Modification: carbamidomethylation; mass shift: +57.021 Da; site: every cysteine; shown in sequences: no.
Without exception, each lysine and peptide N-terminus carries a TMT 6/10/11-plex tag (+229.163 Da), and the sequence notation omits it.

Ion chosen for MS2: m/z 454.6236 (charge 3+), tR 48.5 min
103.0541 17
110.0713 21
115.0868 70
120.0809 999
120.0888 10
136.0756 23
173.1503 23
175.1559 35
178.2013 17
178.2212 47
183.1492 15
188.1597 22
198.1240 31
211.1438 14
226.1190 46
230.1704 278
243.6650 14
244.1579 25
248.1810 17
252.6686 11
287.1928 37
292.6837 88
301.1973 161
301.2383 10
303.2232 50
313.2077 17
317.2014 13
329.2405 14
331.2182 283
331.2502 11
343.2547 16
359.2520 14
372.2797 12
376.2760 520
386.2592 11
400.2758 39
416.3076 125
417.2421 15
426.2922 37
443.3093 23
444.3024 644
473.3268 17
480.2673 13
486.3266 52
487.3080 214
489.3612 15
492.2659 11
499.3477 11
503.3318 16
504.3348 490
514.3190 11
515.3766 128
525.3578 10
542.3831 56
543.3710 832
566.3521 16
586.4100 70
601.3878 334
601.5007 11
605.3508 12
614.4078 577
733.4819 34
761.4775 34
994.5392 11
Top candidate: TLVAFPQK
Match confidence: very high, 99%
Other contenders: nothing close
Molecular formula: C59[13C]8H110N12[15N]2O15; Intensity explained: 89%; Cleavages seen: 7 of 7; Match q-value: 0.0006; Taxon: Mus musculus; Observed mass: 1360.849 Da
Ion assignments:
120.0809: Imm-F
543.3710: b3
444.3024: b2
614.4078: b4
376.2760: y1
504.3348: y2
601.3878: y3
331.2182: b1
230.1704: intact tag
487.3080: y2-NH3
301.1973: y3²⁺
515.3766: a3
416.3076: a2
292.6837: y3-NH3²⁺
586.4100: a4
486.3266: y2-H2O
303.2232: a1
226.1190: int(PQ)
426.2922: b2-H2O
733.4819: a5
761.4775: b5
198.1240: int(PQ-CO)
244.1579: y2-NH3²⁺
359.2520: y1-NH3
252.6686: y2²⁺
525.3578: b3-H2O

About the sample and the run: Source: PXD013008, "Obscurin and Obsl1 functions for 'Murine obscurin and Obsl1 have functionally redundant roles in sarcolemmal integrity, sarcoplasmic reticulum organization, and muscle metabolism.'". Sample source (organism): Mus musculus. Whole muscle lysed, acto-myosin removed by precipitation, trypsin digest, isobaric TMT labelling, pooled and fractionated by high pH reverse phase; nano UPLC C18 on Orbitrap with HCD and EThcD fragmentation. Conditions of this sample: run type: fraction series; material: soleus muscle. The protease here was trypsin. The spectra come from LTQ Orbitrap Elite, and fragmentation was by HCD.